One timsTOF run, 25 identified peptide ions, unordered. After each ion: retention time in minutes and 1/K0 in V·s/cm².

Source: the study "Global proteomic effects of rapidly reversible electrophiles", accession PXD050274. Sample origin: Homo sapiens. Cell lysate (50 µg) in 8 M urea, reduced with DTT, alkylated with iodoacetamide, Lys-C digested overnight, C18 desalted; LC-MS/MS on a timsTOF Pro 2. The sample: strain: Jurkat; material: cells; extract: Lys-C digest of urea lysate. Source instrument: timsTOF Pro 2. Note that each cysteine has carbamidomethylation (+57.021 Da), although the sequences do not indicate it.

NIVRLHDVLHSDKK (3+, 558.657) RT 20.8 min; 1/K0 = 0.831
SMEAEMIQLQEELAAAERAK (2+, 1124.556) RT 43.7 min; 1/K0 = 1.273
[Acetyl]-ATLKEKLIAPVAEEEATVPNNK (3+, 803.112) RT 33.5 min; 1/K0 = 0.979
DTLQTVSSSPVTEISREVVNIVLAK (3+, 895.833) RT 54.6 min; 1/K0 = 1.060
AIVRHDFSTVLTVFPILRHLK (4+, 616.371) RT 41.9 min; 1/K0 = 0.920
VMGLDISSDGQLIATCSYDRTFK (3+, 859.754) RT 39.5 min; 1/K0 = 1.092
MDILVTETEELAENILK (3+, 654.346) RT 56.4 min; 1/K0 = 0.913
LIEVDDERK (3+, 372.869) RT 19.2 min; 1/K0 = 0.708
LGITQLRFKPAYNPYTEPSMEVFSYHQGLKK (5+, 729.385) RT 36.3 min; 1/K0 = 1.014
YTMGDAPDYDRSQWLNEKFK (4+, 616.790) RT 31.6 min; 1/K0 = 0.878
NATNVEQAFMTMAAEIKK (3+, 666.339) RT 43.7 min; 1/K0 = 0.925
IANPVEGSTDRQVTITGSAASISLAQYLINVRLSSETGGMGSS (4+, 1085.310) RT 47.7 min; 1/K0 = 1.241
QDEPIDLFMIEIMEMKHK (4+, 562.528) RT 47.1 min; 1/K0 = 0.807
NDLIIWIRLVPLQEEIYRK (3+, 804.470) RT 47.3 min; 1/K0 = 1.017
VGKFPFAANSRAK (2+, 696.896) RT 21.9 min; 1/K0 = 1.040
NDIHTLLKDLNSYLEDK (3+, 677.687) RT 44.5 min; 1/K0 = 0.854
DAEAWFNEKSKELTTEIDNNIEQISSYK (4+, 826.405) RT 48.8 min; 1/K0 = 0.988
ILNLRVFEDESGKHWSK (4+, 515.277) RT 31.2 min; 1/K0 = 0.806
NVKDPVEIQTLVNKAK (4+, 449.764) RT 28.5 min; 1/K0 = 0.772
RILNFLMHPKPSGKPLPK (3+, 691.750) RT 25.6 min; 1/K0 = 0.946
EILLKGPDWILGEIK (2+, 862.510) RT 44.2 min; 1/K0 = 1.095
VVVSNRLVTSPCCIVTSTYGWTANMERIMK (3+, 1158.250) RT 43.8 min; 1/K0 = 1.271
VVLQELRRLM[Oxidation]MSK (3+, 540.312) RT 34.7 min; 1/K0 = 0.811
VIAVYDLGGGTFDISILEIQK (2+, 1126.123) RT 50.4 min; 1/K0 = 1.256
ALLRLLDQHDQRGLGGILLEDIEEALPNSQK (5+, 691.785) RT 48.9 min; 1/K0 = 0.987